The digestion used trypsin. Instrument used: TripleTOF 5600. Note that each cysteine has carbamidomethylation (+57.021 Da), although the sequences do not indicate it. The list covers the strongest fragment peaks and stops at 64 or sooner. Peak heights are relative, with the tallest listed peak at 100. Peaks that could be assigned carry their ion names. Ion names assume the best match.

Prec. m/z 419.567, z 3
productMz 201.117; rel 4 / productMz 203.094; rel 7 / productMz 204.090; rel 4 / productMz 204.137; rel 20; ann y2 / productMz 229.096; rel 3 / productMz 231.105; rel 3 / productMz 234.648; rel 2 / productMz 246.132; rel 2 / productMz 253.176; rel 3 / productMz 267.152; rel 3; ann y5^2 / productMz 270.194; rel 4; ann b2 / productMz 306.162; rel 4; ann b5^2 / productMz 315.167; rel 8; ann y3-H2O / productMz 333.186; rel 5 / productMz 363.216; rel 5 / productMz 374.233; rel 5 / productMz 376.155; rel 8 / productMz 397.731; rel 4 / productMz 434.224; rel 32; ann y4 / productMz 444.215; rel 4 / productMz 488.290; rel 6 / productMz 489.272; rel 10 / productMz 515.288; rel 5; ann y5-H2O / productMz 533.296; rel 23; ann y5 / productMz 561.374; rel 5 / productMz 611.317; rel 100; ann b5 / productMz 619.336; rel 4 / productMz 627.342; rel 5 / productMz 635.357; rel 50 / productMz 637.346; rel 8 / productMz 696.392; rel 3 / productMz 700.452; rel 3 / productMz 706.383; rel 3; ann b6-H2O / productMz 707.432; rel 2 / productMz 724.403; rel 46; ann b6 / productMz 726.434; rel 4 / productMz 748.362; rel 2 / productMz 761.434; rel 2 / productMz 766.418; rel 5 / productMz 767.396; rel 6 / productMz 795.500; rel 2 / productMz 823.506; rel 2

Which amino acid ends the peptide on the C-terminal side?
It is lysine (K).

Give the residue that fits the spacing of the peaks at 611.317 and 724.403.
The gap amounts to 113.086; the matching residue is leucine or isoleucine (L/I) at residue mass 113.084.

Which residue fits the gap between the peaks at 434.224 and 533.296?
Gap of 99.072 observed, consistent with residue mass 99.068 for valine (V).

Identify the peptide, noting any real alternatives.
IRPEDIVTEGK
Confidence in the match: high, 99%

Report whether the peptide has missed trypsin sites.
None.